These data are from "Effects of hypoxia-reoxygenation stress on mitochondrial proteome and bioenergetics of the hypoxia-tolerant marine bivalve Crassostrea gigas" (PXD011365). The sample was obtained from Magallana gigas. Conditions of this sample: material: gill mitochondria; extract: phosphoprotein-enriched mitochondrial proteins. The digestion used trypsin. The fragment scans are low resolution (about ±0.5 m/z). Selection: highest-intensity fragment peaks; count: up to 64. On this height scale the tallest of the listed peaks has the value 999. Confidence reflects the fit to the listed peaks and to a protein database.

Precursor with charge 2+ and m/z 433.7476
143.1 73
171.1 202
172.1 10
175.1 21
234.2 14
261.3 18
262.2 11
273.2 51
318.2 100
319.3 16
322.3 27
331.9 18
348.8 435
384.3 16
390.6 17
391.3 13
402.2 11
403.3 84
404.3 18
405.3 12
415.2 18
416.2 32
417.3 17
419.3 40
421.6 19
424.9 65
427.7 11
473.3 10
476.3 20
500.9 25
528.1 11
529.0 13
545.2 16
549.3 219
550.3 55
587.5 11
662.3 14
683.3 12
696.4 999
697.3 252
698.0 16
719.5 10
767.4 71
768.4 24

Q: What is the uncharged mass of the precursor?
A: First m/z − 1.00728, then × 2: 865.481 Da.

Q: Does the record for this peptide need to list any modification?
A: No modification to report.

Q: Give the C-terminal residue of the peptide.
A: It is arginine (R).

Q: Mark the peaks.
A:
y1+ +R 175.1
y2+ +F 322.3
y4+ +IN 549.3
y5+ +F 696.4
y5++ 348.8
y6+ +A 767.4
b2+ +VA 171.1
b3+ +F 318.2
y3-NH3+ 419.3
a2+ 143.1
a4+ 403.3
precursor-H2O++ 424.9
y4+ 13C 550.3
y5+ 13C 697.3
y6+ 13C 768.4

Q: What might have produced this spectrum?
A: VAFINFR
Conf.: secure

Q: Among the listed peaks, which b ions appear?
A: b2 and b3.

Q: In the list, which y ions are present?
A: y1, y2, y4, y5 and y6.